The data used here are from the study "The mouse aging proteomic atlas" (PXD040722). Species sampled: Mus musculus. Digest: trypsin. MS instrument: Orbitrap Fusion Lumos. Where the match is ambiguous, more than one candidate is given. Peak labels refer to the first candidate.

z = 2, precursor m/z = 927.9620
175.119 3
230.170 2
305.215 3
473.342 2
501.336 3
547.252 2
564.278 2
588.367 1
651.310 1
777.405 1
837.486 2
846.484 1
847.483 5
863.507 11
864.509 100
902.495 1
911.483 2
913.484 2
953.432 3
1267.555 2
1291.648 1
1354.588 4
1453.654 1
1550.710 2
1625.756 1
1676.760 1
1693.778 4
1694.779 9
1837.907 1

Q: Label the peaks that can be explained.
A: [(175.119, "y1 +R"), (564.278, "y4 +PYE"), (651.310, "y5 +S"), (953.432, "y8 +SSQ"), (1267.555, "y11 +GQE"), (1354.588, "y12 +S"), (1453.654, "y13 +V"), (501.336, "b2 +(+304.21)-PV"), (588.367, "b3 +S"), (902.495, "b6 +GQE"), (1291.648, "b10"), (547.252, "y4-NH3"), (473.342, "a2"), (305.215, "cleaved tag")]

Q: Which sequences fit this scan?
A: (+304.21)-PVSGQESSQSPYER
Conf.: confident

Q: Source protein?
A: Protein transport protein Sec31A (Sec31a, Q3UPL0), residues 792 to 805.

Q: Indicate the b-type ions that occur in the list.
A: b2, b3, b6 and b10.

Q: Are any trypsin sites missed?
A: It has none.